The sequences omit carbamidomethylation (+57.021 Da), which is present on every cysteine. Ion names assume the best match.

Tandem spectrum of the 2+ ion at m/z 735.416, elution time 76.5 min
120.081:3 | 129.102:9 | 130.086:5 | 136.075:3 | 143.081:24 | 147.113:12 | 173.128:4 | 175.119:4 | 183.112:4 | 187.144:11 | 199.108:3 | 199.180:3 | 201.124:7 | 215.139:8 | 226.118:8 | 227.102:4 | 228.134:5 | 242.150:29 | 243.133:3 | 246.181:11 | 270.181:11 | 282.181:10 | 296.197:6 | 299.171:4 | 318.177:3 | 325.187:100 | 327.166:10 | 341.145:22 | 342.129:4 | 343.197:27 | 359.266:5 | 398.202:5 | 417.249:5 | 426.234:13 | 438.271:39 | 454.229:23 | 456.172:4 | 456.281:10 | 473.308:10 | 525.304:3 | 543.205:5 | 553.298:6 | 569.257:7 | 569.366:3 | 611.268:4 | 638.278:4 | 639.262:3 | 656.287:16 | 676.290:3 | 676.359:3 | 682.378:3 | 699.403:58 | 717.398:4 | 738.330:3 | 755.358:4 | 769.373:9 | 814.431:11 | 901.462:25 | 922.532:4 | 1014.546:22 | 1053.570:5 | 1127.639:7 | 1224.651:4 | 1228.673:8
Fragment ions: {"y1-H2O": 129.102, "y1-NH3": 130.086, "b1": 143.081, "y1": 147.113, "internal VT-CO": 173.128, "internal VT-H2O": 183.112, "internal TL-CO": 187.144, "internal PE-CO": 199.108, "internal VT": 201.124, "internal TL": 215.139, "internal PE": 227.102, "internal NI": 228.134, "b2": 242.150, "y2": 246.181, "b3-H2O": 325.187, "internal PEN": 341.145, "internal DPE": 342.129, "b3": 343.197, "y3": 359.266, "b4-H2O": 438.271, "internal PENI": 454.229, "internal DPEN": 456.172, "b4": 456.281, "y4": 473.308, "internal PENIV": 553.298, "b5": 569.366, "y6-NH3": 682.378, "y6": 699.403, "y7": 814.431, "y8": 901.462, "y9": 1014.546, "y10": 1127.639, "b11": 1224.651, "y11": 1228.673}
First choice: (carb)-VVTLLSDPENIVK
Posterior probability: 0.99
Chemical formula: C65H112N16O22 | Theoretical neutral mass: 1468.8137 Da | Explained intensity: 76% | Cleavages seen: 11 of 12 | Species: Homo sapiens | Precursor neutral mass: 1468.817 Da | Order not shown by the fragments: P8-E9

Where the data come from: The material is from Homo sapiens. Sample details: clinical group: histologically normal; time: adult; material: CD4+ T cells; extract: basic reversed-phase peptide fractionation; method: basic reversed-phase fractionation, LTQ Orbitrap Elite; fraction: 17. Digestion enzyme: trypsin. Frag. method: HCD.